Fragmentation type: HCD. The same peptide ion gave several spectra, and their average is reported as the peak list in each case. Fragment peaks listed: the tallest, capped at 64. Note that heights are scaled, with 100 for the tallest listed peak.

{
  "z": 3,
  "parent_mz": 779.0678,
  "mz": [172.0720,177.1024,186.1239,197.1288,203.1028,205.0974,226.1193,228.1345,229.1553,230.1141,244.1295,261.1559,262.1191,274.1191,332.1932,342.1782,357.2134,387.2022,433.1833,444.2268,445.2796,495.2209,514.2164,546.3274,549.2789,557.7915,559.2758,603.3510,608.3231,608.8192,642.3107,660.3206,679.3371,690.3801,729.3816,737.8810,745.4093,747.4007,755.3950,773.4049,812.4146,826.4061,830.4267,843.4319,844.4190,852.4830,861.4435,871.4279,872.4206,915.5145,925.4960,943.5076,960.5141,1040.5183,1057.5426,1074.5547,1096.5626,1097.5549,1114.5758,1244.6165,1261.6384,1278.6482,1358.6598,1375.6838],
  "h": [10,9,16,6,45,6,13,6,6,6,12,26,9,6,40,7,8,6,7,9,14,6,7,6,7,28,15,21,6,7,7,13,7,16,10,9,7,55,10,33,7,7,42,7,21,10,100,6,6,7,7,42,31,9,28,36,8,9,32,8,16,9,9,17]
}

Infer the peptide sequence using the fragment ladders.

The neutral mass calculated from the precursor m/z 779.0678 and charge 3+ is 2334.182 Da.

y series from the C-terminal end, starting value H2O + H+ (19.018):
y2 261.1559: +242.1381 = a gap that may be E + L/I, or K + N (this step gives no order)
y3 332.1932: +71.0373 = A
y4 445.2796: +113.0864 = L/I
y5 546.3274: +101.0478 = T
y6 603.3510: +57.0236 = G
y7 690.3801: +87.0291 = S
y8 747.4007: +57.0206 = G
y9 861.4435: +114.0428 = N
y10 960.5141: +99.0706 = V
y11 1074.5547: +114.0406 = N
y13 1278.6482: +204.0935 = a gap that may be F + G (this step gives no order)
Going from the last y ion to the whole peptide (MH+): 1056.54 = a gap, left open

b ions: N-terminus first, starting mass one proton (1.007):
b? 357.2134: +356.2061 = a gap, left open
b? 559.2758: +202.0624 = a gap that may be A + M, or C + V, or D + S (this step gives no order)
b? 660.3206: +101.0448 = T
b? 773.4049: +113.0843 = L/I
b? 830.4267: +57.0218 = G
b? 943.5076: +113.0809 = L/I
b? 1114.5758: +171.0682 = a gap that may be G + N (this step gives no order)
b? 1261.6384: +147.0626 = F
b? 1375.6838: +114.0454 = N

b 943.5076 plus y 1278.6482 differs from the neutral mass plus two protons by 114.04 = N
b 1114.5758 plus y 1278.6482 differs from the neutral mass plus two protons by 57.03 = G

What the steps support is <356.2061><202.0624>TLGLNGFNVNGSGTLA<242.1381>; they leave the rest open. I and L are not distinguished.

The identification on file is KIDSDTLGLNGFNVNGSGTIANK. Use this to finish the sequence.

356.2061 = KID (calculated 356.206)
202.0624 = SD (calculated 202.059)
242.1381 = NK (calculated 242.138)
Its calculated mass is 2334.182 Da, and the precursor gives 2334.182.

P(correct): 0.99
Fragment annotation: 172.0720 internal NG; 177.1024 internal GF-CO; 205.0974 internal GF; 228.1345 internal LN; 244.1295 y2-NH3; 261.1559 y2; 262.1191 internal FN; 332.1932 y3; 342.1782 internal GLNG; 357.2134 b3; 387.2022 b7++; 433.1833 internal NGFN; 445.2796 y4; 546.3274 y5; 549.2789 b11-NH3++; 557.7915 b11++; 559.2758 b5; 603.3510 y6; 642.3107 b6-H2O; 660.3206 b6; 679.3371 b13-H2O++; 690.3801 y7; 737.8810 b14++; 745.4093 a7; 747.4007 y8; 755.3950 b7-H2O; 773.4049 b7; 812.4146 b8-H2O; 830.4267 b8; 843.4319 y9-H2O; 844.4190 y9-NH3; 861.4435 y9; 915.5145 a9; 925.4960 b9-H2O; 943.5076 b9; 960.5141 y10; 1040.5183 b10-NH3; 1074.5547 y11; 1096.5626 b11-H2O; 1097.5549 b11-NH3; 1114.5758 b11; 1244.6165 b12-NH3; 1261.6384 b12; 1278.6482 y13; 1358.6598 b13-NH3; 1375.6838 b13